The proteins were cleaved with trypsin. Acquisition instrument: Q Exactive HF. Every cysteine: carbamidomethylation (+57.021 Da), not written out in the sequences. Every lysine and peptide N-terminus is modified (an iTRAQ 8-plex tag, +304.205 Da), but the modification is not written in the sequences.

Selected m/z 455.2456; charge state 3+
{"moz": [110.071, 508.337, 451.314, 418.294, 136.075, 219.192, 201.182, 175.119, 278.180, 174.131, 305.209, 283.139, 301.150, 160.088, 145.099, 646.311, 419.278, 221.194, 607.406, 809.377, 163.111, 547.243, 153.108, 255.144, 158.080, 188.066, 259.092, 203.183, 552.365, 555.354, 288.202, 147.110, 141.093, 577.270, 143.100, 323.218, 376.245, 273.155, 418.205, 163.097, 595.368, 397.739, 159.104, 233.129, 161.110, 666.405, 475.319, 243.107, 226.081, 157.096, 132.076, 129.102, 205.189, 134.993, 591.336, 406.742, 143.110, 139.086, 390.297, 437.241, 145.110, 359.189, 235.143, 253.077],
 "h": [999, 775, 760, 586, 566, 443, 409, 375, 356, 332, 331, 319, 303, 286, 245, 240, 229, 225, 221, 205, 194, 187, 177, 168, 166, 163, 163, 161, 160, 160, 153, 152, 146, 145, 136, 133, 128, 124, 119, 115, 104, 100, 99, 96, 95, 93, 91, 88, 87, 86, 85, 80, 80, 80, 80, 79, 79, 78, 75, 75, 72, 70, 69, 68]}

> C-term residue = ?
Arginine, symbol R.

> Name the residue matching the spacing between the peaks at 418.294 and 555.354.
Delta = 137.060; match: histidine (H) (residue mass 137.059).

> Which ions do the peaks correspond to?
175.119 y1
418.205 y4
547.243 y5
646.311 y6
809.377 y7
418.294 b1
555.354 b2
278.180 b2(2+)
390.297 a1
110.071 imm(H)
136.075 imm(Y)
305.209 cleaved tag

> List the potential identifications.
LHYVEAGDR - 95%

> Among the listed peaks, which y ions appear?
y1, y4, y5, y6 and y7.